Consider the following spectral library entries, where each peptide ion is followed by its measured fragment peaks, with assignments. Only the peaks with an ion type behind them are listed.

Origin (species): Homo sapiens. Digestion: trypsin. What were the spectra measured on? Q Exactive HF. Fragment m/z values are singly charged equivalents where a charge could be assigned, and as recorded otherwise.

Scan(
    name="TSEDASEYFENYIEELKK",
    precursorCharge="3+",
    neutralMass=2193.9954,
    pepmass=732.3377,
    peakList=[(147.1121, 54, "y1"), (161.0918, 89, "a2"), (171.0750, 51, "b2-H2O"), (189.0870, 93, "b2"), (300.1184, 19, "b3-H2O"), (517.3292, 23, "y4"), (646.3679, 45, "y5"), (759.4528, 36, "y6"), (922.5154, 40, "y7"), (1036.5563, 100, "y8"), (1165.5997, 78, "y9"), (1312.6677, 39, "y10")]
)
Assignment confidence: 99%

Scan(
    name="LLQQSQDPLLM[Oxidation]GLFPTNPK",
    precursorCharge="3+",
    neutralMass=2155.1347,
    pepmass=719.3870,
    peakList=[(147.1129, 15, "y1"), (199.1800, 15, "a2"), (227.1754, 18, "b2"), (244.1635, 37, "y2"), (295.1397, 10, "PTN-H2O internal"), (313.1502, 20, "PTN internal"), (318.1470, 20, "LM[Oxidation]G internal"), (341.1812, 7, "y3-NH3"), (355.2346, 8, "b3"), (358.2104, 14, "y3"), (459.2531, 10, "y4"), (538.3048, 7, "y5-H2O"), (539.2786, 9, "y5-NH3"), (556.3082, 100, "y5"), (703.3777, 66, "y6"), (813.4052, 26, "b7"), (873.4785, 39, "y8"), (956.5011, 19, "y17-H2O²⁺"), (1020.5067, 13, "y9"), (1023.5436, 23, "b9")]
)
Assignment confidence: 99%

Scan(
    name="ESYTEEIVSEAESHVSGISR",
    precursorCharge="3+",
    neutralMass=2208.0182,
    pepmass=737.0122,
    peakList=[(169.0970, 5, "VS-H2O internal"), (173.1286, 14, "IS-CO internal"), (175.1192, 10, "y1"), (183.1117, 5, "IS-H2O internal"), (185.1648, 7, "IV-CO internal"), (187.1081, 6, "VS internal"), (189.0872, 10, "a2"), (199.0715, 11, "b2-H2O"), (201.0861, 5, "EA internal"), (201.1233, 10, "IS internal"), (213.0869, 6, "TE-H2O internal"), (213.1599, 4, "IV internal"), (215.1380, 18, "EI-CO internal"), (217.0818, 14, "b2"), (231.0977, 13, "TE internal"), (237.1234, 5, "YT-CO internal"), (243.1340, 15, "EI internal"), (245.1238, 4, "y2-NH3"), (247.1070, 8, "YT-H2O internal"), (259.0931, 12, "EE internal"), (262.1505, 9, "y2"), (265.1168, 7, "YT internal"), (288.1194, 4, "SEA internal"), (360.1400, 16, "TEE internal"), (362.1350, 8, "b3-H2O"), (372.1758, 11, "EEI internal"), (432.2580, 4, "y4"), (463.1826, 10, "b4-H2O"), (473.2235, 5, "TEEI internal"), (519.2886, 28, "y5"), (577.7802, 4, "y11-NH3²⁺"), (592.2256, 8, "b5-H2O"), (618.3558, 24, "y6"), (620.7960, 4, "y12-H2O²⁺"), (670.3308, 4, "y13-H2O²⁺"), (755.4105, 17, "y7"), (800.4010, 7, "y15²⁺"), (842.4457, 34, "y8"), (971.4843, 14, "y9"), (1171.5564, 9, "y11"), (1258.5978, 100, "y12"), (1357.6663, 34, "y13")]
)
Assignment confidence: 99%